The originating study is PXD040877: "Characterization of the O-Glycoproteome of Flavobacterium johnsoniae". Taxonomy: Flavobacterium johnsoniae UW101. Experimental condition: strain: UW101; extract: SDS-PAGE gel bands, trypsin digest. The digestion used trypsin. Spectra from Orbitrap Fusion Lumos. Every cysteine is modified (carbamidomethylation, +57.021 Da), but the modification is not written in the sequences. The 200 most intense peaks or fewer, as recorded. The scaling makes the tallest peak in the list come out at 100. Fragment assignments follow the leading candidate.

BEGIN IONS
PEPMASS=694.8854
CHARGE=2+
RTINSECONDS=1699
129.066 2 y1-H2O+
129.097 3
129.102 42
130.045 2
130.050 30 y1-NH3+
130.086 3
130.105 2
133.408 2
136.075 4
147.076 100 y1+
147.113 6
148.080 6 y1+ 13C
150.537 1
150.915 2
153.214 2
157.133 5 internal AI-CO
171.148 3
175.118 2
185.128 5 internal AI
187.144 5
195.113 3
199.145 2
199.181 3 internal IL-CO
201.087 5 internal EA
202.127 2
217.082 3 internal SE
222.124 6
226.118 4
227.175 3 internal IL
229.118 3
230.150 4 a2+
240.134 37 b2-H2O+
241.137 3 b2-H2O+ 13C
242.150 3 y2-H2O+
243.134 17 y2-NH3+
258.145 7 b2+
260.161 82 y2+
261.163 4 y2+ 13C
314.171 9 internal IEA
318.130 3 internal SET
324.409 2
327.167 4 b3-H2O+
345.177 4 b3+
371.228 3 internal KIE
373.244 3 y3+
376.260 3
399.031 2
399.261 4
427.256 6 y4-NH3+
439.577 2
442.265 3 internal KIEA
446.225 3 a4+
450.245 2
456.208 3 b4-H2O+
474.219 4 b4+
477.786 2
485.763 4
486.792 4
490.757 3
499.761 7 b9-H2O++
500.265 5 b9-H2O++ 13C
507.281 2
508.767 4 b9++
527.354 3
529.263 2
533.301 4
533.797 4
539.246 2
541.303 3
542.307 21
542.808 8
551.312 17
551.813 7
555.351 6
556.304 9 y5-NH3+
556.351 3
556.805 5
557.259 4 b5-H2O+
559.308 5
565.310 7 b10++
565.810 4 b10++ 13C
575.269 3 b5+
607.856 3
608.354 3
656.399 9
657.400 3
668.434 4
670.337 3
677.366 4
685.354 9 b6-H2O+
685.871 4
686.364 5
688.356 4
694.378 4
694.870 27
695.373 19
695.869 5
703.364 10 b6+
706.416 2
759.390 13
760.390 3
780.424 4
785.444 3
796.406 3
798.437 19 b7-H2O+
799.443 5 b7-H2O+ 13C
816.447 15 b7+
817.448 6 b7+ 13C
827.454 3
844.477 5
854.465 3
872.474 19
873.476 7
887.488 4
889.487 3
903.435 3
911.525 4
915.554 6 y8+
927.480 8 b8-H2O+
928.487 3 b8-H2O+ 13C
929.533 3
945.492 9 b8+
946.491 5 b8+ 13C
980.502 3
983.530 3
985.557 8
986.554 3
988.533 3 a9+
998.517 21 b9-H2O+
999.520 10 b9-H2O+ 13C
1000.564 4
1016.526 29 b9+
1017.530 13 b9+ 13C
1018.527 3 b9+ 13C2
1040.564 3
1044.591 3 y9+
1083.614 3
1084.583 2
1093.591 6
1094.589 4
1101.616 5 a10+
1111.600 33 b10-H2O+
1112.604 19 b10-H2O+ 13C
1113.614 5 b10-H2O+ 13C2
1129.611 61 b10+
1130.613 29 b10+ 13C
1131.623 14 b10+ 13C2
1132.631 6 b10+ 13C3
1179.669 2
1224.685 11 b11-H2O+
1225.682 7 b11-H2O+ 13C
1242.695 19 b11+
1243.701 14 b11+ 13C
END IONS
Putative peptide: EKSETKIEAILQ, 99%
Modifications: none
Formula: C60H105N15O22
Mass error: +0.3 ppm
Intensity explained: 65%
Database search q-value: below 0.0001